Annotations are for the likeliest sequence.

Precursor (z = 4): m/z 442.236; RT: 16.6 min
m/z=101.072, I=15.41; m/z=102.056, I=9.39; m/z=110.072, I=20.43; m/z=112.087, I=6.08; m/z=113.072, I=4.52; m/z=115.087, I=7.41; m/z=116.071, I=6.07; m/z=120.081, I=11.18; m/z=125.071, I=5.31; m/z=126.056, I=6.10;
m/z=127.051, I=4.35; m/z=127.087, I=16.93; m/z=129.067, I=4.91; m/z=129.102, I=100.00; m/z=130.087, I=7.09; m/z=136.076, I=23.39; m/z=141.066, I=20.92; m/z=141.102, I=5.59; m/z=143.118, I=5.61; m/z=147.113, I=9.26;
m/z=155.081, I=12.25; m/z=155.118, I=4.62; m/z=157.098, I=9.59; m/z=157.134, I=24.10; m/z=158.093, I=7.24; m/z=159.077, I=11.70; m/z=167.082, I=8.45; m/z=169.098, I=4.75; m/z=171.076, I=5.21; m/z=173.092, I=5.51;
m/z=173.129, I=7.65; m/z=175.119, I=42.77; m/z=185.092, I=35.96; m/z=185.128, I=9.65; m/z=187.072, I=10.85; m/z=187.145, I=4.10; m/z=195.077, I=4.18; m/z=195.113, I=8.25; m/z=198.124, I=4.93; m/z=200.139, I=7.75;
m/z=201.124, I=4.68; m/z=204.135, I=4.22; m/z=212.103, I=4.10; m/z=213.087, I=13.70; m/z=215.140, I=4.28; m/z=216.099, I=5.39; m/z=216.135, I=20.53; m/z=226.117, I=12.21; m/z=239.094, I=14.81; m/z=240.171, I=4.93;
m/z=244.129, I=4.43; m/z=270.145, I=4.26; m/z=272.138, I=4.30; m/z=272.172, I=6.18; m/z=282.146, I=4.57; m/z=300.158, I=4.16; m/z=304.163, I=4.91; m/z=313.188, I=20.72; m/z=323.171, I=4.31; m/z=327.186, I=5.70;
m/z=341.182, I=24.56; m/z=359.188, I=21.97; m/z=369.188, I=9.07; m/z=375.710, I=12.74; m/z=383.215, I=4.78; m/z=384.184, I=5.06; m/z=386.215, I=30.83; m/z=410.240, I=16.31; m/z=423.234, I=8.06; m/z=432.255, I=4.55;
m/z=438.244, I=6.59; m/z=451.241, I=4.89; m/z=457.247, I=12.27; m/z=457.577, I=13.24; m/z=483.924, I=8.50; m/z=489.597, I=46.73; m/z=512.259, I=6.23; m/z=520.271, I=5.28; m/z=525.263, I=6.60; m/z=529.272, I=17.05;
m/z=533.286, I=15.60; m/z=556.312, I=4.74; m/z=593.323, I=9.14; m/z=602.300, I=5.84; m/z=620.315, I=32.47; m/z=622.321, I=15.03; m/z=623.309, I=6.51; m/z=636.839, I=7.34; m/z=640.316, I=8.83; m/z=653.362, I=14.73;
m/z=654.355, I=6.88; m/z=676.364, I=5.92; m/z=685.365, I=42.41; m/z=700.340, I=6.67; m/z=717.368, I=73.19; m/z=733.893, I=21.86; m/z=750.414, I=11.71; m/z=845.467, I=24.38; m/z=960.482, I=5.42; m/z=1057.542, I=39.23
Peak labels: y1 at 175.119, y3 at 386.215, y4 at 533.286, y5 at 620.315, y6 at 717.368, y6 2+ at 359.188, y7 at 845.467, y7 2+ at 423.234, y8 at 960.482, y9 at 1057.542, y9 2+ at 529.272, y10 2+ at 593.323, y11 2+ at 636.839, y12 2+ at 685.365, y12 3+ at 457.247, y13 2+ at 733.893, y13 3+ at 489.597, b2 at 185.128, b3 at 300.158, y1-NH3 at 158.093, y2-NH3 at 272.138, y3-NH3 at 369.188, y5-H2O at 602.300, y6-NH3 at 700.340, y9-H2O 2+ at 520.271, y12-H2O 2+ at 676.364, b3-H2O at 282.146, a2 at 157.134, int PS-CO at 157.098, int AD-CO at 159.077, int PS-H2O at 167.082, int PS at 185.092, int AD at 187.072, int PP at 195.113, int SK-H2O at 198.124, int PN at 212.103, int DP at 213.087, int SK at 216.135, int DK at 244.129, int PSK at 313.188, int KPD at 341.182, int PPSK at 410.240, int PSKPD at 525.263, int PPSKPD at 622.321, int PSKPDK at 653.362, imm. R-NH3 at 112.087, imm. F at 120.081, y12 3+ 13C at 457.577
Interpretation: IADPPSKPDKPSFPNR (confidence 99%)
Modifications: none; Monoisotopic mass: 1764.9159 Da; Share of listed intensity explained: 62%

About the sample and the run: Sample source (organism): Methylomonas sp. Conditions of this sample: strain: DH-1; material: cells; medium: nitrate mineral salts medium with 20% methane. The enzyme used for digestion was trypsin. Spectra were recorded on Q Exactive Plus using HCD fragmentation.